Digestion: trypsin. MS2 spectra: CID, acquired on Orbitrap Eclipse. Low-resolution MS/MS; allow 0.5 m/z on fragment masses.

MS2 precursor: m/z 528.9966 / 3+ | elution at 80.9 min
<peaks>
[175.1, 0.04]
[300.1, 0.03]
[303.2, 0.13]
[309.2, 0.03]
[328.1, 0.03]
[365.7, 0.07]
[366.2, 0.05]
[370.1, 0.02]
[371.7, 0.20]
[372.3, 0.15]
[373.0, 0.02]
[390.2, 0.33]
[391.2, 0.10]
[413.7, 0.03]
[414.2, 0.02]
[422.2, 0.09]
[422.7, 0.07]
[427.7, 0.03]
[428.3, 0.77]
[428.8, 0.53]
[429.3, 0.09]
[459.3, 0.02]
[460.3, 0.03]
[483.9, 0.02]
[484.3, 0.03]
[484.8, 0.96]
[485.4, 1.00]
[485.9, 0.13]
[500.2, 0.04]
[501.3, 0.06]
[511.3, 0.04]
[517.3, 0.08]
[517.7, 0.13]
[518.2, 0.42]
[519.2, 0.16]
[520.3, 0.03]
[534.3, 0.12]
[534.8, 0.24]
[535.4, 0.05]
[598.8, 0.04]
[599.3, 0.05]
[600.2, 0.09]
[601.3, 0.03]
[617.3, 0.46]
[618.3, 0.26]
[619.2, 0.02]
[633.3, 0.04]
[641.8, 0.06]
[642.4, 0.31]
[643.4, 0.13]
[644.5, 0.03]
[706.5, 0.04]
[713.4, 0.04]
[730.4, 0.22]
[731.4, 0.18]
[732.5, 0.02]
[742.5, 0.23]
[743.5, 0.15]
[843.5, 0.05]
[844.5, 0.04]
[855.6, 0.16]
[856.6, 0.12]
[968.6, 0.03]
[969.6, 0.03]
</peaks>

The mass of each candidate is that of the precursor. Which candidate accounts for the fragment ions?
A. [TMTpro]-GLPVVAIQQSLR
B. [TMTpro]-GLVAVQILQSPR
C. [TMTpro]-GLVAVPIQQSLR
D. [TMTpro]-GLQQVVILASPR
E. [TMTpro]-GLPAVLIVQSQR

The answer is E. How many b and y ions does each candidate match? 2 for A, 3 for B, 2 for C, 3 for D and 14 for E.

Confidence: confident
Marked peaks: 484.8 is b7++ | 428.3 is b6++ | 617.3 is y5 | 518.2 is y4 | 390.2 is y3 | 534.8 is b8++ | 742.5 is b5 | 730.4 is y6 | 371.7 is b5++ | 855.6 is b6 | 519.2 is y4 13C | 303.2 is y2 | 391.2 is y3 13C | 422.2 is y7++ | 600.2 is y5-NH3 | 365.7 is y6++ | 501.3 is y4-NH3 | 843.5 is y7 | 175.1 is y1 | 713.4 is y6-NH3 | 500.2 is y4-H2O | 601.3 is y5-NH3 13C | 309.2 is y5++ | 968.6 is b7